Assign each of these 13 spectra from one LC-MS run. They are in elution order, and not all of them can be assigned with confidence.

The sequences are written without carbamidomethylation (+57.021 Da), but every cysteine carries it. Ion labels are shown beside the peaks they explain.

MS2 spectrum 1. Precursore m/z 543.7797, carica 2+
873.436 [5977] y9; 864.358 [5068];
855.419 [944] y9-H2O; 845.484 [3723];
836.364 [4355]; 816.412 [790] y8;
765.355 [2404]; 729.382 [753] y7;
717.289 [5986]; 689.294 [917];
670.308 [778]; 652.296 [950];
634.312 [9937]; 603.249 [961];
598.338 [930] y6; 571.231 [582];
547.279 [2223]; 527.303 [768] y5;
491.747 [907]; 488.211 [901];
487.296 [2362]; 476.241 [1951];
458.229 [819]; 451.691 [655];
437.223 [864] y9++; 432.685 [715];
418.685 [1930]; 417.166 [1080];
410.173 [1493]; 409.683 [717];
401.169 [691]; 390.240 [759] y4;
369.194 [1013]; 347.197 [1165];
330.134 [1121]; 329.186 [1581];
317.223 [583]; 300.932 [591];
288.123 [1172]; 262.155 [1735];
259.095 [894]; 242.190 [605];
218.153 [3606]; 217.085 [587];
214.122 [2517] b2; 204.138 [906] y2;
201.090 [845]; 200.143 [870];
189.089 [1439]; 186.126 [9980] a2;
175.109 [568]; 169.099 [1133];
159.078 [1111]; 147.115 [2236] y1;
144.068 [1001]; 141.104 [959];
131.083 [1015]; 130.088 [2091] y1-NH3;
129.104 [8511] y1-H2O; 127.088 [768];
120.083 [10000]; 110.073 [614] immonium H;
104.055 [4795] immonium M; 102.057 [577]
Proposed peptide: NVGSMAHSVGK, probability 0.99
Error: +14.8 ppm
Explained intensity: 33%
Cleavage: one end was not made by the enzyme

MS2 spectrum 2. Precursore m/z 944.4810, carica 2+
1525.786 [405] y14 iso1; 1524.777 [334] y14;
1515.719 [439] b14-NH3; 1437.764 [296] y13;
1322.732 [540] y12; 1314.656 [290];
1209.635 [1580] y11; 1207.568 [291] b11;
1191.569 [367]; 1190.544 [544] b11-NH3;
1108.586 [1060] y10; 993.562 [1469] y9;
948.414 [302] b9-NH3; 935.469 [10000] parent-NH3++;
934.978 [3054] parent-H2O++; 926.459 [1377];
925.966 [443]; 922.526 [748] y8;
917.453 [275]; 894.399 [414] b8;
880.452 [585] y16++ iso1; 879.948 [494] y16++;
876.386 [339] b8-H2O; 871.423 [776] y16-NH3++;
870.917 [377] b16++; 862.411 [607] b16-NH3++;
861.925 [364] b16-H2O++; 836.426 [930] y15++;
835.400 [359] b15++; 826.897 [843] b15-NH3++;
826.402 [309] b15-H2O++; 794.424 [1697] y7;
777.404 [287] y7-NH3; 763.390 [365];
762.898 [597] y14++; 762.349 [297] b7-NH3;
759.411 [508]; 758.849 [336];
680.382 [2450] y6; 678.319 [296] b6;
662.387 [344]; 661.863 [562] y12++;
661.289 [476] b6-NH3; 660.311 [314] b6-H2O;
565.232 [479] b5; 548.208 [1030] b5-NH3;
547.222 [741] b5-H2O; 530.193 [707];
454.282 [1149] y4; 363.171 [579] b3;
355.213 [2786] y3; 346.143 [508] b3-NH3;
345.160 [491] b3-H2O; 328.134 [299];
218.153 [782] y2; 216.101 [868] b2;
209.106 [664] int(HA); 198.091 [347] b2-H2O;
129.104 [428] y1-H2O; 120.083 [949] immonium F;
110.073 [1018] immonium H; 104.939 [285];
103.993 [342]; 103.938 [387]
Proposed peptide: QSFSDLTDAKNPEVHAK via the M+1 peak, probability 0.99
Explained intensity: 88%

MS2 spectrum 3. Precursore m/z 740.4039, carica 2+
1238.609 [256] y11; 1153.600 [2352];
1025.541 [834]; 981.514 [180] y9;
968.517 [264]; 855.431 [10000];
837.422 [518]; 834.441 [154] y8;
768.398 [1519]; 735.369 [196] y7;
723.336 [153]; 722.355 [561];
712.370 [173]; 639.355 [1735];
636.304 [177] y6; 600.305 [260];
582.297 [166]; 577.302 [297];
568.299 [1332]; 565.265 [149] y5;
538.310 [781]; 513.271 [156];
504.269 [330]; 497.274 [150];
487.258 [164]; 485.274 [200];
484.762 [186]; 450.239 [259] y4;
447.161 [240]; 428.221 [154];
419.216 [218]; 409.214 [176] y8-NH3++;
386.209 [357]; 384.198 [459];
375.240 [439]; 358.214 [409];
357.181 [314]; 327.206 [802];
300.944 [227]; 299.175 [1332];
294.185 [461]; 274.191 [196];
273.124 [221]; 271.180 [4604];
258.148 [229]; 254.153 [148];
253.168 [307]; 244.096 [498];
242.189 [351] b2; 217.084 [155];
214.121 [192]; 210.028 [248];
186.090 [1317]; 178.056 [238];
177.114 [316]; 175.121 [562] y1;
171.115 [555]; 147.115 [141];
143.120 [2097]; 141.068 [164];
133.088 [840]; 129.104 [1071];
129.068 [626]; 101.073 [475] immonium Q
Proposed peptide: LKEQFVVAN(deam)SSTR, probability 0.90
Error: +13.7 ppm
Explained intensity: 7%
Source protein: Glycine--tRNA ligase beta subunit (glyS, A0AAW8RCC2)

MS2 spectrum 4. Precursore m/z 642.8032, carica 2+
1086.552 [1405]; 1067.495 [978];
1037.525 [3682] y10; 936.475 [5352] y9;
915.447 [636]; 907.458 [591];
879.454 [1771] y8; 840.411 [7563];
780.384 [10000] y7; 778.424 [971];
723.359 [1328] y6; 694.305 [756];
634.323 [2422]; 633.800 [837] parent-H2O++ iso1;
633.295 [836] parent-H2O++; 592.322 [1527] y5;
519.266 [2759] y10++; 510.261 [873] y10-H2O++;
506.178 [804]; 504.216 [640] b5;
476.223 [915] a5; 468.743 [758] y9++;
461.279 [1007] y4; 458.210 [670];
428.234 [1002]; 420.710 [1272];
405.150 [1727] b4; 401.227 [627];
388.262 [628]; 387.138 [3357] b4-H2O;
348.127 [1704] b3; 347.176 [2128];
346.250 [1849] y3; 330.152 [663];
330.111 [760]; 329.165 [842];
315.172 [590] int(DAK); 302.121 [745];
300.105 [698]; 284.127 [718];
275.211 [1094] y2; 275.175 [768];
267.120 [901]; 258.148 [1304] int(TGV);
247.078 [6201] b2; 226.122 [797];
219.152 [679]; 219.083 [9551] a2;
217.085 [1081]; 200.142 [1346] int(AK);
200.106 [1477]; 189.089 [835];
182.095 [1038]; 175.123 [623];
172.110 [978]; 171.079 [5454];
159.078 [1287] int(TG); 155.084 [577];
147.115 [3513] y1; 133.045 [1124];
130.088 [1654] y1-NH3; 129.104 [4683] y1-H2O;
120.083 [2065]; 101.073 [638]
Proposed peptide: DMTGVGMMDAKK via the M+1 peak, probability 0.99
Explained intensity: 61%
Source protein: Elongation factor Ts (tsf, A0AAW8RBL8)

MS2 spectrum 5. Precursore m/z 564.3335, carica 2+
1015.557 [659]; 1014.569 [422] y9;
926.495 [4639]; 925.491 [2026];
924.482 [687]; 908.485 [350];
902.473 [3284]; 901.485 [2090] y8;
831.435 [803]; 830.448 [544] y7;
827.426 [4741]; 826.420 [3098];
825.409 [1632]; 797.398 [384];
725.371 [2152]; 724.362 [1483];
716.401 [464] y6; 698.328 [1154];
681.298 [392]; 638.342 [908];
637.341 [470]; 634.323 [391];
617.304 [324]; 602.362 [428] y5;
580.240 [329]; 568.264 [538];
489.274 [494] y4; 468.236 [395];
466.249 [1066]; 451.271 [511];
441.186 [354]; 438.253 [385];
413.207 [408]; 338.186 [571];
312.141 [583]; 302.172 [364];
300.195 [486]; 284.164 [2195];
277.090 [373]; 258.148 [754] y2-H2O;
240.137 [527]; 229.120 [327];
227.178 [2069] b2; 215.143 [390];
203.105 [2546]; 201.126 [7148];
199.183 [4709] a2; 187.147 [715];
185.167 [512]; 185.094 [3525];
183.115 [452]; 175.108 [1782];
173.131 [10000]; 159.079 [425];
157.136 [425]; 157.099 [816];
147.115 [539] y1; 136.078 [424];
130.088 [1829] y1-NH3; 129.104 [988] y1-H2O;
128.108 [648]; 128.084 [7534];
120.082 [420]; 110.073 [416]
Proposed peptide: ILANNLNVEK, probability 0.98
Error: +15.8 ppm
Explained intensity: 17%
Source protein: Arginine deiminase (arcA, A0AAW8RAT9)
Cleavage: one end was not made by the enzyme

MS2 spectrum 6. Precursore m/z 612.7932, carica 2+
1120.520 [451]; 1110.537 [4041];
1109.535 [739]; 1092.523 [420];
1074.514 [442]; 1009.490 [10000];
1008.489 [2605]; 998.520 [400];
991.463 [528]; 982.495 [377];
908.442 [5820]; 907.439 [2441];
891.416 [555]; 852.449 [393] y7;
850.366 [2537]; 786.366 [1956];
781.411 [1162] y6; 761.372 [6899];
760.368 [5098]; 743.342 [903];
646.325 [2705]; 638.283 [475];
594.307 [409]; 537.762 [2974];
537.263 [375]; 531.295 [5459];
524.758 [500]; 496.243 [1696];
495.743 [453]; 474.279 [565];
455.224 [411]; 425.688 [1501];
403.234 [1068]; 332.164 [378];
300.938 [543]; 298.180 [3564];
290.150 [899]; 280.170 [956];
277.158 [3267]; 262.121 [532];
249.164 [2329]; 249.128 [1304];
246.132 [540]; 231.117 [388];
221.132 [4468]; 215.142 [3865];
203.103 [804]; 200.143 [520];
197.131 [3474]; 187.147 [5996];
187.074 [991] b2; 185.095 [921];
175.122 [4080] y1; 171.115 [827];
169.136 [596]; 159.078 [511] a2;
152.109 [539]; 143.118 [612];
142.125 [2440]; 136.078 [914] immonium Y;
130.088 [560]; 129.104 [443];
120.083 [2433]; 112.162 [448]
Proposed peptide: ADEGAGTWVYR, probability 0.55 / EGEGAGTWVYR, probability 0.05
More than one sequence is compatible with the scan.

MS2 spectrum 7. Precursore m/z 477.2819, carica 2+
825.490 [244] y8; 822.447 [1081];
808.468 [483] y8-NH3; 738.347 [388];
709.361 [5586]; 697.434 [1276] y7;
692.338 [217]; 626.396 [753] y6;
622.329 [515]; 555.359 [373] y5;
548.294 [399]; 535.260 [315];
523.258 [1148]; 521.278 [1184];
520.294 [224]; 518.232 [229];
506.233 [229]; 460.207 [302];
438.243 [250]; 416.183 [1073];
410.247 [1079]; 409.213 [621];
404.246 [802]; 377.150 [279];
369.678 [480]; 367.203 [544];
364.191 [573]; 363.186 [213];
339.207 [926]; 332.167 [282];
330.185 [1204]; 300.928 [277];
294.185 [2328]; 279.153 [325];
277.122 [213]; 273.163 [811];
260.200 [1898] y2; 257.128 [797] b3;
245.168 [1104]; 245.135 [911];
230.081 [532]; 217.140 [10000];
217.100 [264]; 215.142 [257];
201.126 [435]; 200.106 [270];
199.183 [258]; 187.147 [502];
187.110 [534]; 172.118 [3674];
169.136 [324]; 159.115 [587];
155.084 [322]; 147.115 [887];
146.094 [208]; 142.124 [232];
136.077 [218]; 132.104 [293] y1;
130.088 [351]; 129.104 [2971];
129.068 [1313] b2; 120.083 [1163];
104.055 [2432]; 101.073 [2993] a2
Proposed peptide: GAQAAN(-nh3)VVKL, probability 0.70

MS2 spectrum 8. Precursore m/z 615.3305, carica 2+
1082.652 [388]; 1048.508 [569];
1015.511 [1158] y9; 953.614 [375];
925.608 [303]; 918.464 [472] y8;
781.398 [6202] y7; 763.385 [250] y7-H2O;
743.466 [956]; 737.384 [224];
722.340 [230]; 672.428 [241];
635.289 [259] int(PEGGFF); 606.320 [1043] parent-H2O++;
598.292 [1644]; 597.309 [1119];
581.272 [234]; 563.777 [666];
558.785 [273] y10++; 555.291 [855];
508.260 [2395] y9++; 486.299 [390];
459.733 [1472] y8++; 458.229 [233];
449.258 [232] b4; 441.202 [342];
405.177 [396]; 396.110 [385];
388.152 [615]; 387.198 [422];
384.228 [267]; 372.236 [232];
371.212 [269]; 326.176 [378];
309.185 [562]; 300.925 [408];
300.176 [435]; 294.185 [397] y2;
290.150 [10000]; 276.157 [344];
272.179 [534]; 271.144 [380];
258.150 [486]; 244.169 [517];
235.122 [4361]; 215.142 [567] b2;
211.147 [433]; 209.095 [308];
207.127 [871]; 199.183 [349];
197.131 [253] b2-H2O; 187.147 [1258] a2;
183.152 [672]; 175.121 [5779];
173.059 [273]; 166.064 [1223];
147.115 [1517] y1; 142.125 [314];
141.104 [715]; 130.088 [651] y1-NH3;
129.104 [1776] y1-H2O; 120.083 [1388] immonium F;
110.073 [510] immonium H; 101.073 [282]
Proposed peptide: LTPHPEGGFFK, probability 0.99
Error: +18.2 ppm
Explained intensity: 35%
Cleavage: one end was not made by the enzyme

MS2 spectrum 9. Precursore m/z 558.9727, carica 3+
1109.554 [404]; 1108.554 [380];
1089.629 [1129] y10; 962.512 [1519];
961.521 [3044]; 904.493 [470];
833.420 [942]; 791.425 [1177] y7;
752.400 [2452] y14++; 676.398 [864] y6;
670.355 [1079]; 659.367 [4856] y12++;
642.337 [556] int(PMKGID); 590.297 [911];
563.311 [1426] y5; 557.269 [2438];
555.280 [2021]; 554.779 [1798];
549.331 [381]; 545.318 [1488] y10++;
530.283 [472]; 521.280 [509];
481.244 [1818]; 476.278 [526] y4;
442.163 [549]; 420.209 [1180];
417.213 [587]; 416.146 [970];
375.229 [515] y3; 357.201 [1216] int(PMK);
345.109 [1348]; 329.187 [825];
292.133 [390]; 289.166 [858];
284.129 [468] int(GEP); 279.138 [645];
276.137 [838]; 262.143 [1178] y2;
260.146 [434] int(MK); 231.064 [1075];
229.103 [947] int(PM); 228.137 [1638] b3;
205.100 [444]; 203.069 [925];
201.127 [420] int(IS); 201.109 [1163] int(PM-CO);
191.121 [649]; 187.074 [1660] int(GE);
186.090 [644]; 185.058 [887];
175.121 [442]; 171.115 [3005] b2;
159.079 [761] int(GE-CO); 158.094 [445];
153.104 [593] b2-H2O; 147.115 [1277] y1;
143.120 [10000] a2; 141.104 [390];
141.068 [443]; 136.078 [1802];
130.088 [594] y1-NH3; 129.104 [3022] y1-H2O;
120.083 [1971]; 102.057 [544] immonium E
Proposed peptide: GLGEPMKGIDISTLDK via the M+1 peak, probability 0.99
Explained intensity: 55%
Source protein: Pyridoxal 5'-phosphate synthase subunit PdxS (pdxS, A0AAW8R5G0)

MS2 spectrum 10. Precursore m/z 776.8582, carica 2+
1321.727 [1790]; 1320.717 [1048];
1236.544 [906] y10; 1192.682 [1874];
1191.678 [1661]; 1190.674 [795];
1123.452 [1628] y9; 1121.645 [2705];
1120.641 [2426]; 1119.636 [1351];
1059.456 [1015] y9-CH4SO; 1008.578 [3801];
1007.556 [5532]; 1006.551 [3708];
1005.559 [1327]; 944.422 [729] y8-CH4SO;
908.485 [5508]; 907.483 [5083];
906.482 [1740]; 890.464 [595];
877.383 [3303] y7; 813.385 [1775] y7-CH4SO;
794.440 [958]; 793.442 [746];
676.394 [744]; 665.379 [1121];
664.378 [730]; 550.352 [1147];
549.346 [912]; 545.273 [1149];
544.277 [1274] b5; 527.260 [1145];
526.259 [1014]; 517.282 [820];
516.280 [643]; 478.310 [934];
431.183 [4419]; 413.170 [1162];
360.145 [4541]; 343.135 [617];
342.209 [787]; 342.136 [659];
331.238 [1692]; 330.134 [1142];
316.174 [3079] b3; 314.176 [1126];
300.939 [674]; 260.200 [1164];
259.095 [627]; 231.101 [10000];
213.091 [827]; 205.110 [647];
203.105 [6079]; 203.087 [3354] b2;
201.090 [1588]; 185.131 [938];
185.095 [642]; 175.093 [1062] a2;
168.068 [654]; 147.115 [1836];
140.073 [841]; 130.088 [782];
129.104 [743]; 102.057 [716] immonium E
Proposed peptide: MAILDMPEEM(ox)AER via the M+1 peak, probability 0.65

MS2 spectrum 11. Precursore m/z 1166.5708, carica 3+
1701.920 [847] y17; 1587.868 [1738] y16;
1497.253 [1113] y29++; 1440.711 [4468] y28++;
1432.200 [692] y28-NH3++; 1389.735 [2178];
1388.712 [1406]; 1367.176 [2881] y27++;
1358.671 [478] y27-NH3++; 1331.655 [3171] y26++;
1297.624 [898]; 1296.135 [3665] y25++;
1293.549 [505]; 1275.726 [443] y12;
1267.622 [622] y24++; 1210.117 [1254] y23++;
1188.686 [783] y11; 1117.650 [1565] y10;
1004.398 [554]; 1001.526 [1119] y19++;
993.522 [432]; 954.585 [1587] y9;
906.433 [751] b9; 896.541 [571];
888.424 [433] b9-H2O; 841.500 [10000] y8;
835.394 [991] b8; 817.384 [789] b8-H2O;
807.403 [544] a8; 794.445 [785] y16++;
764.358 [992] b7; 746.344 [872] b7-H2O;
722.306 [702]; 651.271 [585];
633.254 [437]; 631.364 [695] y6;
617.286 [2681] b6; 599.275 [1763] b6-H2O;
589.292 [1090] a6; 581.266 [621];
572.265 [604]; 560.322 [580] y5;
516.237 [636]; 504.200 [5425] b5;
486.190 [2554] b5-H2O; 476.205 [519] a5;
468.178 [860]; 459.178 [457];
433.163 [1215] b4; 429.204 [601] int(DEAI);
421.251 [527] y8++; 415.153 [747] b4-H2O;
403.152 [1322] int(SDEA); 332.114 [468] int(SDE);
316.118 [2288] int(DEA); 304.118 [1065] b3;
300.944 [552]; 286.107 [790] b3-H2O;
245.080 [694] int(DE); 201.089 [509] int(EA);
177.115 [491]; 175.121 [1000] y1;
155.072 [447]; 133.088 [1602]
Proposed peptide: TSDEAIFAAGDSCAVHYNPTGGSAYIPLATNAVR via the M+1 peak, probability 0.99
Explained intensity: 83%

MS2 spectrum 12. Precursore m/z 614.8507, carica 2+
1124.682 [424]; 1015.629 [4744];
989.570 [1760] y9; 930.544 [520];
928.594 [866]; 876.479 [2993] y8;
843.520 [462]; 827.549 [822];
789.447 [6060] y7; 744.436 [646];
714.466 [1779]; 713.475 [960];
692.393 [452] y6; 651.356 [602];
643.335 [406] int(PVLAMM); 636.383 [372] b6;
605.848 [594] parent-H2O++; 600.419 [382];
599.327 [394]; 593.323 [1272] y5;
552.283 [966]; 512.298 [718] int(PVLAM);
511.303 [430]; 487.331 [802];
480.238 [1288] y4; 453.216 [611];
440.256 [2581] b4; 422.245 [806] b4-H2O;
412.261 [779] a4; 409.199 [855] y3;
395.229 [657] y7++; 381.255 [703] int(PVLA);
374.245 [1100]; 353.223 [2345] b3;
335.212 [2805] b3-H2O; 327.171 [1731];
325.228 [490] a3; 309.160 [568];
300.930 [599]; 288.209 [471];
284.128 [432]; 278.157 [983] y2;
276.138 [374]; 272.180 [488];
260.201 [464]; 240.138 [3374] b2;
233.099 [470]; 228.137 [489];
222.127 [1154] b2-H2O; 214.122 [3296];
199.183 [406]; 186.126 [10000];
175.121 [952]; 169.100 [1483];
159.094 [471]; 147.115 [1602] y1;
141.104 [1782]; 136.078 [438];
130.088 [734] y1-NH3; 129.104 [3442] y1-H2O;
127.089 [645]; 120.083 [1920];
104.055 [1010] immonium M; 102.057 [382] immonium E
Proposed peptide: (pyro)-EKLSPVLAMMK, probability 0.70

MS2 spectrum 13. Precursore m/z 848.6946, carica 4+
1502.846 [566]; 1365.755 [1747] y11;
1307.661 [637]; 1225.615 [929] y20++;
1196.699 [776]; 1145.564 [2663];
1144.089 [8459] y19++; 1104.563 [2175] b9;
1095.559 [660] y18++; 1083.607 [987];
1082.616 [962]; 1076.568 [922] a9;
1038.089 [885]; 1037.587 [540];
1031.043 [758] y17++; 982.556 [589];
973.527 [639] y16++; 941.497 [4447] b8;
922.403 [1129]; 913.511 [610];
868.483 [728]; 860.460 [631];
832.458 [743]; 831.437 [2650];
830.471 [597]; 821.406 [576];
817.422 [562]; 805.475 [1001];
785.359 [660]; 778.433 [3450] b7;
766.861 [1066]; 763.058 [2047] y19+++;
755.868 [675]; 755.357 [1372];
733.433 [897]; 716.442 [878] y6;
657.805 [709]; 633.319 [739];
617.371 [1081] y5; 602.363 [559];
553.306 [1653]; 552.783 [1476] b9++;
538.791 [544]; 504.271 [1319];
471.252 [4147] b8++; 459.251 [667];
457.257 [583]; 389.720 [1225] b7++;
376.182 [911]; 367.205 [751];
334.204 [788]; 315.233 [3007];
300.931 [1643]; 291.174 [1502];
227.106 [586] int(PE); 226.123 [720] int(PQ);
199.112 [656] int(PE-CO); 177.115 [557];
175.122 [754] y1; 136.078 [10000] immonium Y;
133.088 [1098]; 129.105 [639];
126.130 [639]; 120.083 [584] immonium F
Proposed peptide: RLPEGPQYYPEDQVTDHPEYFIVSELIR via the M+1 peak, probability 0.90
Explained intensity: 54%
Source protein: GTPase Era (era, A0AAW8RC94)

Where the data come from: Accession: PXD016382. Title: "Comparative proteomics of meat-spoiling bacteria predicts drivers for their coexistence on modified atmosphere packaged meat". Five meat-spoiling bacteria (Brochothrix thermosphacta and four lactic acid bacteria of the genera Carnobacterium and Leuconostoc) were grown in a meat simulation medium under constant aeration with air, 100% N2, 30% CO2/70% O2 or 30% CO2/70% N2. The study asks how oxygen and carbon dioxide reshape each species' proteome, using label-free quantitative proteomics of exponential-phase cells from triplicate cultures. Proteins were digested with trypsin. Setup: Q Exactive HF-X, HCD.